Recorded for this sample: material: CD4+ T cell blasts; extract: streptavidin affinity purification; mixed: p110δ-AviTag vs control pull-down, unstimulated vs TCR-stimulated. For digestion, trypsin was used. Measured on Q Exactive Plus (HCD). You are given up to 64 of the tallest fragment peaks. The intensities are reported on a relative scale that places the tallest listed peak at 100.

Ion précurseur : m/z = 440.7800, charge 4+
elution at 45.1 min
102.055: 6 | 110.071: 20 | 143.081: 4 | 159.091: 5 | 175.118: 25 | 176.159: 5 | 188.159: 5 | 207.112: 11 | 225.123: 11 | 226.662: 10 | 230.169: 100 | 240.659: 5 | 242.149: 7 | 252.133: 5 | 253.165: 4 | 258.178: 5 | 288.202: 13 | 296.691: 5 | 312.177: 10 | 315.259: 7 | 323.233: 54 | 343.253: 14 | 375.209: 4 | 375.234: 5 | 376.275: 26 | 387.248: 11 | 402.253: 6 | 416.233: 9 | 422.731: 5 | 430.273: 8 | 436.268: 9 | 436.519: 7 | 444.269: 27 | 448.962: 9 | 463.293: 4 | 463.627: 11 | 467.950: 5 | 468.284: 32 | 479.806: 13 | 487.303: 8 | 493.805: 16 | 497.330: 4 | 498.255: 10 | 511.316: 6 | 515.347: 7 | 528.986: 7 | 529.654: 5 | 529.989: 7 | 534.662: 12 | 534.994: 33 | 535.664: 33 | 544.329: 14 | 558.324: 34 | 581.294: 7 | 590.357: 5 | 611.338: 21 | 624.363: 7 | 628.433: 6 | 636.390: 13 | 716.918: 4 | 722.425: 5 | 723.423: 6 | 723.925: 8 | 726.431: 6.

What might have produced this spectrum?
(+229.16)-ADK(+229.16)NVELRK(+229.16)
Reliability: high

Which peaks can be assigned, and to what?
mz,ion
102.055,imm. E
230.169,intact tag
258.178,y2-NH3^2
323.233,y3^2
376.275,y1
387.248,b3^2
416.233,b2
436.519,p-NH3^4
444.269,b4^2
448.962,y7^3
487.303,y8^3
493.805,b5^2
515.347,y2-NH3
558.324,b6^2
628.433,y3-NH3